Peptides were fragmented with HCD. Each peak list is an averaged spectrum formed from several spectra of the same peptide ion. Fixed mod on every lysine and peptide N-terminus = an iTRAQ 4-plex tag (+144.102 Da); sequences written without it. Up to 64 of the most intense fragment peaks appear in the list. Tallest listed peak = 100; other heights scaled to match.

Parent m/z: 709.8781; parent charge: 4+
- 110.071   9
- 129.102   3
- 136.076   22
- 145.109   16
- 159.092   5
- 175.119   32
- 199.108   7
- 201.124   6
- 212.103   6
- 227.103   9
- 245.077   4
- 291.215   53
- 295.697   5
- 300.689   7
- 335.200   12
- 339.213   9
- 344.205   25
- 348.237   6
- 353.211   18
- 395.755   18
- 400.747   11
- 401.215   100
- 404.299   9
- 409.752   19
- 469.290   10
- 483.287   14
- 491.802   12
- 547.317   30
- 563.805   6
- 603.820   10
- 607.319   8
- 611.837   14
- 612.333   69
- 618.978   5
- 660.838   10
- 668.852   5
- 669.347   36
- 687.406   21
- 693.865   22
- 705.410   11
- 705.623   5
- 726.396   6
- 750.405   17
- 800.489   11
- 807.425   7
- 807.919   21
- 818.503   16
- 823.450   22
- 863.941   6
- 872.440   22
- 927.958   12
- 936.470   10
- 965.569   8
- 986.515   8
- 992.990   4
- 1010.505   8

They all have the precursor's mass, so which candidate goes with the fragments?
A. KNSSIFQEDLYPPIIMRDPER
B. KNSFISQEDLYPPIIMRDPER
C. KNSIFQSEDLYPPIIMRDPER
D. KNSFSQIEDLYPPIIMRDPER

Answer A: KNSSIFQEDLYPPIIMRDPER.

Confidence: 0.99
Ions assigned: 136.076 imm. Y, 145.109 intact tag, 175.119 y1+, 199.108 internal PE-CO, 201.124 internal SI, 227.103 internal PE, 245.077 internal ED, 300.689 b3-H2O++, 344.205 b4-H2O++, 353.211 b4++, 400.747 b5-H2O++, 401.215 y3+, 409.752 b5++, 483.287 b6++, 547.317 b7++, 563.805 y9++, 603.820 y10-NH3++, 611.837 b8++, 612.333 y10++, 660.838 b9-NH3++, 669.347 b9++, 687.406 b4-H2O+, 693.865 y11++, 705.410 b4+, 705.623 p-NH3++++, 726.396 internal PIIMRD, 750.405 y12++, 800.489 b5-H2O+, 807.425 b11++, 807.919 y13++, 818.503 b5+, 872.440 y14++, 927.958 y15-NH3++, 936.470 y15++, 965.569 b6+